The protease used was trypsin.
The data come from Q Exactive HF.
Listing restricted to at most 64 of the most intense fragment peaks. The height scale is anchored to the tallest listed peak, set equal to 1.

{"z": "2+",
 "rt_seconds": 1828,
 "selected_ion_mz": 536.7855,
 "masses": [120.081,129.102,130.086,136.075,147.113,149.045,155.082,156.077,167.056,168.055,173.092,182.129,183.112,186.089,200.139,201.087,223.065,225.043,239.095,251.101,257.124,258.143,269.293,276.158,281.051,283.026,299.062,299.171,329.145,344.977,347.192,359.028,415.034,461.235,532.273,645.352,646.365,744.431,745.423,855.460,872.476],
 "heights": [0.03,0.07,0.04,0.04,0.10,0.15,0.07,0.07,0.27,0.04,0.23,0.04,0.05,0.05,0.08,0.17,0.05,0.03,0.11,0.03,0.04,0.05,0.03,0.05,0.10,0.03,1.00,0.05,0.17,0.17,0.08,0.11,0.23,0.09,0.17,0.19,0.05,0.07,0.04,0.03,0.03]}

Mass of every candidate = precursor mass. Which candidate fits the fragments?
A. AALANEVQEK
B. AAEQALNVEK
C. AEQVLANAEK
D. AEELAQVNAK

Select C (AEQVLANAEK).

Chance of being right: 0.99
Marked peaks: 129.102 [y1-H2O]; 130.086 [y1-NH3]; 147.113 [y1]; 173.092 [a2]; 201.087 [b2]; 257.124 [internal ANA]; 258.143 [y2-H2O]; 276.158 [y2]; 299.171 [internal LAN]; 329.145 [b3]; 347.192 [y3]; 461.235 [y4]; 532.273 [y5]; 645.352 [y6]; 744.431 [y7]; 855.460 [y8-NH3]; 872.476 [y8]